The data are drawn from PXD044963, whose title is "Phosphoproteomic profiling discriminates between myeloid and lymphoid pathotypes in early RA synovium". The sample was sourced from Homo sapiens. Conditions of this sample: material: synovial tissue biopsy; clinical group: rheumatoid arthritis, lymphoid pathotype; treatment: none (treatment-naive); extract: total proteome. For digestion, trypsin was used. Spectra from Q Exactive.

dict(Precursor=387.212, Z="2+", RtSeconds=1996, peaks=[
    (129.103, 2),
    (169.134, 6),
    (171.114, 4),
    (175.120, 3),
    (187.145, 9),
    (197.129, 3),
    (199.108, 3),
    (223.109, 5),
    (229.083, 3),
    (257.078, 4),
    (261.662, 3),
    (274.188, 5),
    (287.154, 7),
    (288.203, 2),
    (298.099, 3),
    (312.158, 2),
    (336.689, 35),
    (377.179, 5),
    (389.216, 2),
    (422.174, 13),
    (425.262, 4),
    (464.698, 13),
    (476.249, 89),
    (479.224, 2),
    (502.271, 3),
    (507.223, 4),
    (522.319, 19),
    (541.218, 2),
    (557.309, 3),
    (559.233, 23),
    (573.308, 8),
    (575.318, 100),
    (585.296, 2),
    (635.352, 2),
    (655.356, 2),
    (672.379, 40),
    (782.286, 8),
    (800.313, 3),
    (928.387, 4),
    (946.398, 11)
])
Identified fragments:
mz,ion
274.19,y2
389.22,y3
476.25,y4
575.32,y5
336.69,y6²⁺
199.11,b2
557.31,y5-H2O
171.11,a2
169.13,int(PV-CO)
197.13,int(PV)
Best candidate: TPVSDRV (near certain, 99%)
Modifications: none
Explained intensity: 54%
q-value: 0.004
From protein: Albumin (ALB, P02768)
Taxon: Homo sapiens
Measured neutral mass: 772.409 Da
Termini: one end was not made by the enzyme